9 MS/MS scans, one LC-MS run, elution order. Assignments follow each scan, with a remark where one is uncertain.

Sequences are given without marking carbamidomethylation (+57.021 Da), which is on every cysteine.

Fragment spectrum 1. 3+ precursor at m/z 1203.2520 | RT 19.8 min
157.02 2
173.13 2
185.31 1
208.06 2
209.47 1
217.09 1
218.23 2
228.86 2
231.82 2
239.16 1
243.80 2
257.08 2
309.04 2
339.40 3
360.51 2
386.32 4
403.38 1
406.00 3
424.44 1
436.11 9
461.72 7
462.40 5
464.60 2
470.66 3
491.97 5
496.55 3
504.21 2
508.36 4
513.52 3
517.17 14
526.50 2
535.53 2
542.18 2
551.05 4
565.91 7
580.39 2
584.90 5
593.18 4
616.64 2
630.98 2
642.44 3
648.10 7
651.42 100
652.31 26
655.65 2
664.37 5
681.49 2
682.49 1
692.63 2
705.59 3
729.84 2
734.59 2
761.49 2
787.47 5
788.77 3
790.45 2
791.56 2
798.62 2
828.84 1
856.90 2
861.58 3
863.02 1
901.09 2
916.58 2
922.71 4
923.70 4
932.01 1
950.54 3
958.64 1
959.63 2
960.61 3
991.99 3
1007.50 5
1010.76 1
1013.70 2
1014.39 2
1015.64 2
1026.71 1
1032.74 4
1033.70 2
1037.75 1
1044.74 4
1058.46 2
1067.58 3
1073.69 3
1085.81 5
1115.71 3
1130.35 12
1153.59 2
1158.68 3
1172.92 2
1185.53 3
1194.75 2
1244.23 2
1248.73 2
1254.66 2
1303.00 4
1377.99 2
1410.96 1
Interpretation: no peptide assigned

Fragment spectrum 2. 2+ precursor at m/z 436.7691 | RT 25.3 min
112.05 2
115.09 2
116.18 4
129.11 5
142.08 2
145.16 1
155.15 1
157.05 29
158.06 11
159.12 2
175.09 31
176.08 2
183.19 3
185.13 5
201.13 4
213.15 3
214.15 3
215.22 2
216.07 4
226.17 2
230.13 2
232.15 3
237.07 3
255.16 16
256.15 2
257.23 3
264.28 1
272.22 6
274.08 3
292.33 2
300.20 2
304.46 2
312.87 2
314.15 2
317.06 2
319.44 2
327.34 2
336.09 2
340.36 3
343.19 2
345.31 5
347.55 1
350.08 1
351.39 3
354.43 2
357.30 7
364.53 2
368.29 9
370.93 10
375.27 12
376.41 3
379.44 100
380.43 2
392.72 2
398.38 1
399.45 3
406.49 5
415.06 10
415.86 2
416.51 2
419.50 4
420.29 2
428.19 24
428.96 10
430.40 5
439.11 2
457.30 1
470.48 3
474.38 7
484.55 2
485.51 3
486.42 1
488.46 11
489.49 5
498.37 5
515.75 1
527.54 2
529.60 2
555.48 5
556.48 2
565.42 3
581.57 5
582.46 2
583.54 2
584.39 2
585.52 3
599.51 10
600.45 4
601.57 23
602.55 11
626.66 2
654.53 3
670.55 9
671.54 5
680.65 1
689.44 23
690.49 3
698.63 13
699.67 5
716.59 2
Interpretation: DRLITVR
Confidence: 95%
Assignments: {"175.09": "y1", "255.16": "b2-NH3", "272.22": "b2", "368.29": "b3-NH3", "375.27": "y3", "376.41": "y3 isotope", "379.44": "y6^2+", "428.19": "p-H2O^2+", "488.46": "y4", "489.49": "y4 isotope", "498.37": "b4", "583.54": "y5-H2O", "599.51": "b5", "600.45": "b5 isotope", "601.57": "y5", "602.55": "y5 isotope", "670.55": "a6", "698.63": "b6", "699.67": "b6 isotope"}

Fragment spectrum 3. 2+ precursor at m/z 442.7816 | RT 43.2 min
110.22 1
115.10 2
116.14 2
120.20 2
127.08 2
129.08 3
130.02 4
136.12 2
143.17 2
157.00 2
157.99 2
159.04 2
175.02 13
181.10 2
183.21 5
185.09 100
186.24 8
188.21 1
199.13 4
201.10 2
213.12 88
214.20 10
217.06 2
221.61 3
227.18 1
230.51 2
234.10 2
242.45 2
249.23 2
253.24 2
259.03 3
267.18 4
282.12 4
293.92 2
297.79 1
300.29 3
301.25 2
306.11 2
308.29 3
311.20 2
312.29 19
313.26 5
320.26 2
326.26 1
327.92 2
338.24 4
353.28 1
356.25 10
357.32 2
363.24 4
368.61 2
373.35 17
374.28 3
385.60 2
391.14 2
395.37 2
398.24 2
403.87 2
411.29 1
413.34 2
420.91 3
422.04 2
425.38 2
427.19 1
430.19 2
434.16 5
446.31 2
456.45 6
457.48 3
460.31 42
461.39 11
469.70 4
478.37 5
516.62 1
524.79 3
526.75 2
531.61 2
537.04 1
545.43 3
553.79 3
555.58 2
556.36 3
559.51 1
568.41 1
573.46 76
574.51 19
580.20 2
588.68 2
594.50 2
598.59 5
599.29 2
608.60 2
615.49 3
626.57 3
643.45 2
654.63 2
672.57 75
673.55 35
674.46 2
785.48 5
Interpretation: VLVLSPTR
Confidence: 95%
Assignments: {"175.02": "y1", "185.09": "a2", "213.12": "b2", "312.29": "b3", "356.25": "y3-NH3", "357.32": "y3-NH3 isotope", "373.35": "y3", "374.28": "y3 isotope", "425.38": "b4", "460.31": "y4", "461.39": "y4 isotope", "556.36": "y5-NH3", "573.46": "y5", "574.51": "y5 isotope", "672.57": "y6", "673.55": "y6 isotope", "785.48": "y7"}

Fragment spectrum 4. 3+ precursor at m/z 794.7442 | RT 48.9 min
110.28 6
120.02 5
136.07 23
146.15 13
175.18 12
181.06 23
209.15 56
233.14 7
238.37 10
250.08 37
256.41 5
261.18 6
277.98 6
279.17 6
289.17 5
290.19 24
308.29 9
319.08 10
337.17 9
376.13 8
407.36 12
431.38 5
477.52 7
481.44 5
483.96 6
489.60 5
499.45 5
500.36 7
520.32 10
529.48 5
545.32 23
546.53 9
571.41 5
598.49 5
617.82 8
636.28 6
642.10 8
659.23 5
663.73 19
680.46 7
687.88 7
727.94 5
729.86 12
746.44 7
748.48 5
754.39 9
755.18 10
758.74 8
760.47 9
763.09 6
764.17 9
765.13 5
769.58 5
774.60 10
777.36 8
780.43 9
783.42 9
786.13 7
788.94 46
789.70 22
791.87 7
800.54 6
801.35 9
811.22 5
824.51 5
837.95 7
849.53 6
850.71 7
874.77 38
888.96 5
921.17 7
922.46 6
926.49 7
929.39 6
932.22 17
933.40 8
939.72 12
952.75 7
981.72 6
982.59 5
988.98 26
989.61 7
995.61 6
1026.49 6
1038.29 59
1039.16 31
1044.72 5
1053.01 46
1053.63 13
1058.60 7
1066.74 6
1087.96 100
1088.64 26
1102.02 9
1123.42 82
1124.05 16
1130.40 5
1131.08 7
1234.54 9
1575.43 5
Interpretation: HAVVIDQENEQRYTPLNSLR
Confidence: 90%
Assignments: {"136.07": "imm Y", "175.18": "y1", "181.06": "a2", "209.15": "b2", "290.19": "b3-H2O", "308.29": "b3", "407.36": "b4", "520.32": "b5", "788.94": "p-H2O^3+", "791.87": "b13^2+", "800.54": "y7", "801.35": "y13-H2O^2+", "874.77": "y14^2+", "932.22": "y15^2+", "988.98": "y16^2+", "1038.29": "y17^2+", "1087.96": "y18^2+", "1123.42": "y19^2+"}

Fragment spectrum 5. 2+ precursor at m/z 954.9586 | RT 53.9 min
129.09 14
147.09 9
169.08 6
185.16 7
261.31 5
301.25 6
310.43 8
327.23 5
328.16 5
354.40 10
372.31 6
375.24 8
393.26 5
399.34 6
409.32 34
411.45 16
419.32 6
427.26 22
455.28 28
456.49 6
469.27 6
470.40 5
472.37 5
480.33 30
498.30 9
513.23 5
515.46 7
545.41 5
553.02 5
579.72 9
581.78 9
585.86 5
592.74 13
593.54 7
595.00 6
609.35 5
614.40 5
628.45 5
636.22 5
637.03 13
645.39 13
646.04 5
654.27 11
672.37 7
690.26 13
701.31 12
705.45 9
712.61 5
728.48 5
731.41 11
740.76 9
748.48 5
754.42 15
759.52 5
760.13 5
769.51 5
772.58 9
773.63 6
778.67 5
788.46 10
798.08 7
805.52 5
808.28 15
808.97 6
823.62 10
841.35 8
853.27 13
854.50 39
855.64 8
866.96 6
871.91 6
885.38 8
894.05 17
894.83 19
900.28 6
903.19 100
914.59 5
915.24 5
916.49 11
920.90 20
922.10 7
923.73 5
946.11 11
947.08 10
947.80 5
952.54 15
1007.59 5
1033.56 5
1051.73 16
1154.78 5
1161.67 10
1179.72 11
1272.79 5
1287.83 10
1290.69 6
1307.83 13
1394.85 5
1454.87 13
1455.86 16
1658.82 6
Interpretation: not identified

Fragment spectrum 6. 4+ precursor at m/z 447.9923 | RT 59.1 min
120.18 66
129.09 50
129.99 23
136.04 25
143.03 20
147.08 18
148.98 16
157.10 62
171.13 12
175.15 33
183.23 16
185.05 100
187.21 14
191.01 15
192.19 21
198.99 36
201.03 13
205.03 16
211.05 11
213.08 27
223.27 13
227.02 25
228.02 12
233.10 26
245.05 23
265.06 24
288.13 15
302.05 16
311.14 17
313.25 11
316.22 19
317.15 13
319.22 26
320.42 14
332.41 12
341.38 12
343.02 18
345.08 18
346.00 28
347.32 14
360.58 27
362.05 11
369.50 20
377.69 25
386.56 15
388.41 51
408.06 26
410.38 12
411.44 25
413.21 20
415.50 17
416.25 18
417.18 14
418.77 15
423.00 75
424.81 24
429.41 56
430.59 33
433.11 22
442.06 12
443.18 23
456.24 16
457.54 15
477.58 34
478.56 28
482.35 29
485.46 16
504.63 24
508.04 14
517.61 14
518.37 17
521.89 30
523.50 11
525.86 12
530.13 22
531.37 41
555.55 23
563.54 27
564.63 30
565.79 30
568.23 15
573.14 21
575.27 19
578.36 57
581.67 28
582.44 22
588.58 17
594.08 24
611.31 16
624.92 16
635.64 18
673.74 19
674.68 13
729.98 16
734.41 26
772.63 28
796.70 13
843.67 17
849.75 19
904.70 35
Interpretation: TPDEAIKADGFDLLKR
Confidence: 55%
Assignments: {"120.18": "imm F", "157.10": "y1-H2O", "171.13": "a2", "175.15": "y1", "198.99": "b2", "388.41": "y10^3+", "416.25": "y3", "443.18": "b4", "482.35": "y8^2+", "531.37": "y14^3+"}

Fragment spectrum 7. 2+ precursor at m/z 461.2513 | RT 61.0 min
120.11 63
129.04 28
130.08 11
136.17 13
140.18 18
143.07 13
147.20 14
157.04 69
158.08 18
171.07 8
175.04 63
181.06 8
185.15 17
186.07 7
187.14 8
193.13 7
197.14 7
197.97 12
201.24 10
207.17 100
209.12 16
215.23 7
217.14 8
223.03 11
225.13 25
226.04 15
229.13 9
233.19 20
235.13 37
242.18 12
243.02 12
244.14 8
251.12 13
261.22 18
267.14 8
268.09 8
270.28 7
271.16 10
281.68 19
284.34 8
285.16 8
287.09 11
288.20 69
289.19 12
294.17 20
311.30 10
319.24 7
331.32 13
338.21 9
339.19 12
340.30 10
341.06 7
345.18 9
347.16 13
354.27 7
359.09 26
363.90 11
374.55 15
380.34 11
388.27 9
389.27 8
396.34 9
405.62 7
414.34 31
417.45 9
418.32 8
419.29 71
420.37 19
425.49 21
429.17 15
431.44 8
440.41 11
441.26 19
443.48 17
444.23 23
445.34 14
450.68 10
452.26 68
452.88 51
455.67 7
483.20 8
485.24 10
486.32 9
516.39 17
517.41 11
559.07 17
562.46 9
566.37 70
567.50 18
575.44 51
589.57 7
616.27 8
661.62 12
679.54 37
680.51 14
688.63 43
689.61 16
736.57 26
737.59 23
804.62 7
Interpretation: QNLFMLR
Confidence: 90%
Assignments: {"120.11": "imm F", "175.04": "y1", "215.23": "a2", "225.13": "b2-H2O", "270.28": "y2-H2O", "288.20": "y2", "338.21": "b3-H2O", "339.19": "b3-NH3", "419.29": "y3", "420.37": "y3 isotope", "452.26": "p-H2O^2+", "485.24": "b4-H2O", "566.37": "y4", "567.50": "y4 isotope", "616.27": "b5-H2O", "679.54": "y5", "680.51": "y5 isotope"}

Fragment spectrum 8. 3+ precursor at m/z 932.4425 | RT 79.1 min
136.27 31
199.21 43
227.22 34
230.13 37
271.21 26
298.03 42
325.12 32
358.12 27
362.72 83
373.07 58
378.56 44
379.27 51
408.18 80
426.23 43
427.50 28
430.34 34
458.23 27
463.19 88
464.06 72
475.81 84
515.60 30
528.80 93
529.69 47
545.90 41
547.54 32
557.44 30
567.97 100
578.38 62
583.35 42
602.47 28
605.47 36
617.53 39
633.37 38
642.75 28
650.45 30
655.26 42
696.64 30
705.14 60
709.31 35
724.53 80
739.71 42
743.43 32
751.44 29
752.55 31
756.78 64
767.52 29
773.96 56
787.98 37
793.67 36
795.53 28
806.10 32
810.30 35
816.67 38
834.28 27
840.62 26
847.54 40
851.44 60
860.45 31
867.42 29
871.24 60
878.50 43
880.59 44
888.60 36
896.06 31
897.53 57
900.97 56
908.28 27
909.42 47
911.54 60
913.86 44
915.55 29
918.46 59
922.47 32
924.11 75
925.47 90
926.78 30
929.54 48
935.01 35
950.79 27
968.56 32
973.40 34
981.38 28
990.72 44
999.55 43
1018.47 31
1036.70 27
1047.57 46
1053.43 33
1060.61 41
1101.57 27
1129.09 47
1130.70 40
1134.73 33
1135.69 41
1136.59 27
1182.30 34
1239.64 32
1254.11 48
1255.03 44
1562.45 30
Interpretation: unassigned

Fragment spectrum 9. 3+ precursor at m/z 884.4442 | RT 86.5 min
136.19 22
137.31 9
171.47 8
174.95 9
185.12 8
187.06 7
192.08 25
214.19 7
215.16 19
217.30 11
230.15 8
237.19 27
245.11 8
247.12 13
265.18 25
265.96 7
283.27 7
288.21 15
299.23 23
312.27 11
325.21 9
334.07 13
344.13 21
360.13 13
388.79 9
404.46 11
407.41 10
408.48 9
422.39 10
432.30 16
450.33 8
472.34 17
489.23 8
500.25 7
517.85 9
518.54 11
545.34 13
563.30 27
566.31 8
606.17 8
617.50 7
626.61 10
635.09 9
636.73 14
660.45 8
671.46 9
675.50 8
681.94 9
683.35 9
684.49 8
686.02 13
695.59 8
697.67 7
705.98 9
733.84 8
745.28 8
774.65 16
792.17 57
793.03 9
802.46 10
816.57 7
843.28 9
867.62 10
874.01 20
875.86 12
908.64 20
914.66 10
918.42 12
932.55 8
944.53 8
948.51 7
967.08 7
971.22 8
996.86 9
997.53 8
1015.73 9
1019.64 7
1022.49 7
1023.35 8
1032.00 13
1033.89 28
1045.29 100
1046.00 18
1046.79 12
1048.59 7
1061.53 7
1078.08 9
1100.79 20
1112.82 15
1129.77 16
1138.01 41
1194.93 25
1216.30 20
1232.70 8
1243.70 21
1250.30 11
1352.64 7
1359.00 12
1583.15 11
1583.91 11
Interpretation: YTIGQPFVYPKNDLDYTSNFLR
Confidence: 95%
Assignments: {"136.19": "imm Y", "237.19": "a2", "247.12": "b2-H2O", "265.18": "b2", "288.21": "y2", "360.13": "b3-H2O", "545.34": "b5-H2O", "563.30": "b5", "660.45": "b6", "792.17": "y13^2+", "867.62": "b15-H2O^2+", "996.86": "y16^2+", "997.53": "y8-H2O", "1015.73": "y8", "1045.29": "y17^2+", "1138.01": "y19^2+", "1243.70": "y10"}

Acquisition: organism=Methylorubrum extorquens PA1. Conditions of this sample: strain: PA1; material: bacterial cells. Cleavage enzyme: trypsin. The measurements used Orbitrap Fusion as the mass spectrometer and HCD for fragmentation. Fragments were measured at unit resolution, so match them within 0.5 m/z.